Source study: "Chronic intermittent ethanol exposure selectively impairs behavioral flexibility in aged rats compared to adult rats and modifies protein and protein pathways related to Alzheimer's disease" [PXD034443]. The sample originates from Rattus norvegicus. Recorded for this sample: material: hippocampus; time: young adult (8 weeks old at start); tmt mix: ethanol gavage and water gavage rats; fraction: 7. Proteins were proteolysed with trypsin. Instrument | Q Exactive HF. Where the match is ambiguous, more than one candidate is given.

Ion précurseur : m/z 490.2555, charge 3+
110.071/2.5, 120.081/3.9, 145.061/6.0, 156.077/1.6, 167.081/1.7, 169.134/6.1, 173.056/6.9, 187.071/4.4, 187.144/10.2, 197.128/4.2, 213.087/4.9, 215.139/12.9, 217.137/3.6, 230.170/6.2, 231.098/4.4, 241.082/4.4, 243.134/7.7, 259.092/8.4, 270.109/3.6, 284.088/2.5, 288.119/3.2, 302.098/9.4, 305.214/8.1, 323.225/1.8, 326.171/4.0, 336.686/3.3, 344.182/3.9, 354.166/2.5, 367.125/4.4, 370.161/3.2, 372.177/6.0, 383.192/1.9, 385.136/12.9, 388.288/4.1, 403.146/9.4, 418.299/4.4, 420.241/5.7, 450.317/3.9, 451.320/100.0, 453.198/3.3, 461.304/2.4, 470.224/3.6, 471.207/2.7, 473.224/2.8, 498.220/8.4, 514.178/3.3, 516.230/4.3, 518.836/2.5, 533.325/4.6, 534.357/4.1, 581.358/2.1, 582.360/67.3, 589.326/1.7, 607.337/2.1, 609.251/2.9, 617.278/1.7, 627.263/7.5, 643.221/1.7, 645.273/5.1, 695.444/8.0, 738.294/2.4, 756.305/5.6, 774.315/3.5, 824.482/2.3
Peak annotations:
- y1 +K(+304.21), 451.32
- y2 +M, 582.36
- y3 +L, 695.44
- y4 +E, 824.48
- b2 +DG, 173.06
- b3 +E, 302.10
- b4 +T, 403.15
- b5 +L, 516.23
- b6 +E, 645.27
- b7 +E, 774.32
- b3-H2O, 284.09
- b4-H2O, 385.14
- b5-H2O, 498.22
- b6-H2O, 627.26
- b7-H2O, 756.31
- a2, 145.06
- a6, 617.28
- internal-GE, 187.07
- internal-TL-CO, 187.14
- internal-TL-H2O, 197.13
- internal-ET-H2O, 213.09
- internal-TL, 215.14
- internal-ET, 231.10
- internal-EE-H2O, 241.08
- internal-LE, 243.13
- internal-EE, 259.09
- internal-GET-H2O, 270.11
- internal-GET, 288.12
- internal-ETL-H2O, 326.17
- internal-ETL, 344.18
- internal-LEE-H2O, 354.17
- internal-LEE, 372.18
- internal-ETLE, 473.22
- intact tag, 305.21
Likeliest peptide: DGETLEELMK(+304.21) (0.99)
Modified residues: a TMTpro tag on K10; Chemical formula: C56[13C]7H106N12[15N]2O23S; Error: -0.3 ppm; Explained intensity: 78%; Backbone bonds with an ion: 8 of 9; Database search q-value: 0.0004; From protein: Plastin-3 (Pls3, Q63598); Residues: 257-266; Precursor neutral mass: 1467.745 Da